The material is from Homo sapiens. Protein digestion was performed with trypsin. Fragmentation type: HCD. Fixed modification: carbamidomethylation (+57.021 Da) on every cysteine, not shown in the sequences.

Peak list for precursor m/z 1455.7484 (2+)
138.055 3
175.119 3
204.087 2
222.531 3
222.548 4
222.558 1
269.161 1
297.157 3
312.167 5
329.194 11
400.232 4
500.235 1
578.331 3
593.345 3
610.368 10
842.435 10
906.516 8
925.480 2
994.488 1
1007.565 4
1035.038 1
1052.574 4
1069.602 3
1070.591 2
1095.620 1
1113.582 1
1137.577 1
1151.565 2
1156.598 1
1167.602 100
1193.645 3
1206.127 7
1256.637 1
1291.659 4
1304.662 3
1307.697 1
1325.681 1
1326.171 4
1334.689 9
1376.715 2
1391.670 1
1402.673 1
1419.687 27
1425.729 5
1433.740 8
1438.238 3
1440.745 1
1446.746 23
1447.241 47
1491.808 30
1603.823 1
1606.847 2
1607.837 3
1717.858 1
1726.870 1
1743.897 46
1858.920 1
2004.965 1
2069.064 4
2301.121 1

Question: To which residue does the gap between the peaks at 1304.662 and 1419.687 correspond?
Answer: Subtraction gives 115.025, which matches the residue mass of aspartate (D) (115.027).

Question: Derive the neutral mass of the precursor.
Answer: 2909.482 Da. Working: subtract the proton mass 1.00728 from the m/z, then multiply by 2.

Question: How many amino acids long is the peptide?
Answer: Peptide length = 26 residues.

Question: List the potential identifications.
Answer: LEQEVSRPIDHDLANWTPAQPLAPGR - confident

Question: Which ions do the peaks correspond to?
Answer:
mz,ion
1167.60,b10
1447.24,precursor-17(2+)
1743.90,y16
1491.81,y14
1419.69,b12
1446.75,precursor-18(2+)
329.19,y3
842.44,b7
610.37,y6
1334.69,y24(2+)
906.52,y9
1206.13,y22(2+)
312.17,y3-17
1007.57,y10
400.23,y4
2069.06,y19
1291.66,b23(2+)
1326.17,y24-17(2+)
1052.57,b9
1193.65,y11
175.12,y1
1304.66,b11
593.35,y6-17
297.16,int(PAQ)
578.33,int(PAQPLA)
1607.84,y15 M+1
1606.85,y15
1717.86,b15
500.24,b4
2004.97,b17
1402.67,b12-17
1726.87,y16-17
1603.82,b14
994.49,b17-17(2+)
1325.68,y24-18(2+)
1858.92,y17
1035.04,y19(2+)
1307.70,y12
2301.12,b20
1156.60,y21(2+)

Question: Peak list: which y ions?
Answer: y1, y3, y4, y6, y9, y10, y11, y12, y14, y15, y16, y17, y19, y21, y22 and y24.

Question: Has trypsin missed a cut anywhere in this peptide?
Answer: Missed sites: 0.

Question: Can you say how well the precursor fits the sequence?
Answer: Referenced to the computed m/z of 1455.7465, the error is +1.3 ppm.

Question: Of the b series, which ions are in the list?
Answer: b4, b7, b9, b10, b11, b12, b14, b15, b17, b20 and b23.